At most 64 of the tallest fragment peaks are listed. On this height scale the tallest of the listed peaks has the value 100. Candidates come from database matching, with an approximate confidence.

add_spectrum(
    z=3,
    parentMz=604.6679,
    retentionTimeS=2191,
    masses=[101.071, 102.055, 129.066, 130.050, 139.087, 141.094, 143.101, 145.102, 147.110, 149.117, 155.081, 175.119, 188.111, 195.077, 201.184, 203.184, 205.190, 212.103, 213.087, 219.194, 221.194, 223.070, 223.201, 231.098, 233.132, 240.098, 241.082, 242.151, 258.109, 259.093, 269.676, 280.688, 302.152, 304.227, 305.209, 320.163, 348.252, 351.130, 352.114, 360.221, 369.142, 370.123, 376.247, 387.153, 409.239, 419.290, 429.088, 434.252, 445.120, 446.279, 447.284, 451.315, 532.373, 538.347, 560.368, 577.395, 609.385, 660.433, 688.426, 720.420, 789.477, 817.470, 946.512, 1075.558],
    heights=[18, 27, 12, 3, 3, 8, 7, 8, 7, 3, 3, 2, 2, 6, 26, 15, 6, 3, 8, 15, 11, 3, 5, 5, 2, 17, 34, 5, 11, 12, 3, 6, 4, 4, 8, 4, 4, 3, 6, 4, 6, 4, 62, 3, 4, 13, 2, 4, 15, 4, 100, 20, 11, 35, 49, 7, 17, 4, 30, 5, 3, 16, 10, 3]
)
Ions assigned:
451.315	y1
538.347	y2
269.676	y2^2
609.385	y3
376.247	b1
447.284	b2
560.368	b3
688.426	b4
817.470	b5
946.512	b6
1075.558	b7
720.420	y4-NH3
360.221	y4-H2O^2
348.252	a1
419.290	a2
532.373	a3
660.433	a4
789.477	a5
231.098	int. EE-CO
240.098	int. QE-H2O
241.082	int. EE-H2O
242.151	int. LQ
258.109	int. QE
259.093	int. EE
369.142	int. QEE-H2O
387.153	int. QEE
101.071	imm Q
102.055	imm E
305.209	intact tag
Assignment: (itraq8)-AALQEEEQASK(itraq8) (near certain, 99%)
Monoisotopic mass: 1810.9886 Da | Bond coverage: 10 of 10 | Order taken from the database: none

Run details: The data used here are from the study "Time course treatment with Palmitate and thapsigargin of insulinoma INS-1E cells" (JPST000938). Source organism: Rattus rattus. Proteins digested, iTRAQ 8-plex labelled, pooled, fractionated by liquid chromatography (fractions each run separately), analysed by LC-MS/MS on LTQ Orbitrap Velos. Experimental condition: material: INS-1E insulinoma cells; strain: INS-1E. Proteins were cut into peptides with trypsin. The measurements used LTQ Orbitrap Velos as the mass spectrometer and HCD for fragmentation.